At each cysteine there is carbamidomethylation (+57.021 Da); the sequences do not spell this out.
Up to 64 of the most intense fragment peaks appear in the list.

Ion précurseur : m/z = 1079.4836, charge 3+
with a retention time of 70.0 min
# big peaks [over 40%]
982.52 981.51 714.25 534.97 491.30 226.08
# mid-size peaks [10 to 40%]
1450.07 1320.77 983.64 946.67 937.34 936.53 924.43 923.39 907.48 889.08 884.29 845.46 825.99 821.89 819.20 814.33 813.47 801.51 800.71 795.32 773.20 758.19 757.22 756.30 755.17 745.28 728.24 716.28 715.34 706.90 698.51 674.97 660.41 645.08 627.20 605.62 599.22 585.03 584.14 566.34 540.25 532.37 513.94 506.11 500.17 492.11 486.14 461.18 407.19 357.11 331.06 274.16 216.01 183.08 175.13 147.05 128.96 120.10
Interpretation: IPQMESSPNSSSQDFSTSQESPAVSSHEVR via the M+1 peak (tentative); alternatively IPQMESSPN[Deamidated]SSSQDFSTSQESPAVSSHEVR (speculative); alternatively IPQMESSPNSSSQ[Deamidated]DFSTSQESPAVSSHEVR (speculative)
Protein match: Ubiquitin carboxyl-terminal hydrolase 28 (Usp28, Q5I043) | Position in protein: 709-738 | Neutral mass: 3235.429 Da (M+1 peak)
Fragment annotation (best match):
y1	175.13
y2	274.16
y4	540.25
y5	627.20
y6	714.25
y7	813.47
y7^2	407.19
y8	884.29
y9	981.51
y9^2	491.30
y10^2	534.97
y13^2	706.90
y15^2	800.71
y23^3	821.89
b5	599.22
b7	773.20
y7-H2O	795.32
a2	183.08
imm. F	120.10
y6+i	715.34
y9+i	982.52

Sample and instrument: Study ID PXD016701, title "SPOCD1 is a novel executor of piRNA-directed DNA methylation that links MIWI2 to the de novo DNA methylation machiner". The sample was sourced from Mus musculus. Experimental condition: material: foetal testis; time: embryonic day 16.5; genotype: wild type; treatment: benzonase; extract: anti-HA immunoprecipitation. The sample was digested using trypsin. Setup: Orbitrap Fusion Lumos, HCD. Fragment masses are of low resolution, good to about 0.5 m/z.